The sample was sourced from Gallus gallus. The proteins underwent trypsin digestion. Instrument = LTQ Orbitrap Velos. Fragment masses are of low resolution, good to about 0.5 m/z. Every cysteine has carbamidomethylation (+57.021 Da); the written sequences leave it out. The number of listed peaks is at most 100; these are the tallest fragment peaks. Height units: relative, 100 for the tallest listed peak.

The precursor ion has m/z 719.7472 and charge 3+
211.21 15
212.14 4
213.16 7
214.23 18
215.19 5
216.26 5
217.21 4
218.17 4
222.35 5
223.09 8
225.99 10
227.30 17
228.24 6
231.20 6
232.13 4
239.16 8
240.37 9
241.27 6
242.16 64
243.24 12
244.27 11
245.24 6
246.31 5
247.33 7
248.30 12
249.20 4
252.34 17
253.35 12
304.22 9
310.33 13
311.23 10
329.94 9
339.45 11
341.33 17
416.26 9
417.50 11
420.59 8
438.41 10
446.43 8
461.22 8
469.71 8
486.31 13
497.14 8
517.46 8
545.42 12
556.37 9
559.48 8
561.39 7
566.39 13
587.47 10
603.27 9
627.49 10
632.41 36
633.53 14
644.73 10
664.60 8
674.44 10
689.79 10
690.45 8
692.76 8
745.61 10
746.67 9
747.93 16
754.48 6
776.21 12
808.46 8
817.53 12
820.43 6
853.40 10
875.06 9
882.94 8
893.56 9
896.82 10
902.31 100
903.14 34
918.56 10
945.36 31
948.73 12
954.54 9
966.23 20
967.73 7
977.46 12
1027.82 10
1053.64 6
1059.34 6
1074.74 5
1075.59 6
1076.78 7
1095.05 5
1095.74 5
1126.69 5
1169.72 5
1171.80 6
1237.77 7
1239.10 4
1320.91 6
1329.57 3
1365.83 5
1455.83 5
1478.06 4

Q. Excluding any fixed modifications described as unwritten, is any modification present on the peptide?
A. None to report.

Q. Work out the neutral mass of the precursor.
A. 2156.220 Da, from (m/z − 1.00728) × 3.

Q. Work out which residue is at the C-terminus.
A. The residue is arginine (R).

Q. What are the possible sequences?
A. LLKPLVQQYEEALSKLER - 0.99

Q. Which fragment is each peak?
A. 902.31 -> y15++, 632.41 -> y5, 945.36 -> y8, 966.23 -> y16++, 227.30 -> b2, 633.53 -> y5 13C, 545.42 -> y4, 417.50 -> y3, 853.40 -> y14++, 918.56 -> b16-H2O++, 745.61 -> y6, 644.73 -> y16+++, 304.22 -> y2, 664.60 -> b6, 1237.77 -> y10, 754.48 -> b13-H2O++, 1365.83 -> y11, 1074.74 -> y9

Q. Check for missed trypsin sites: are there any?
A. The peptide has 1, after K15.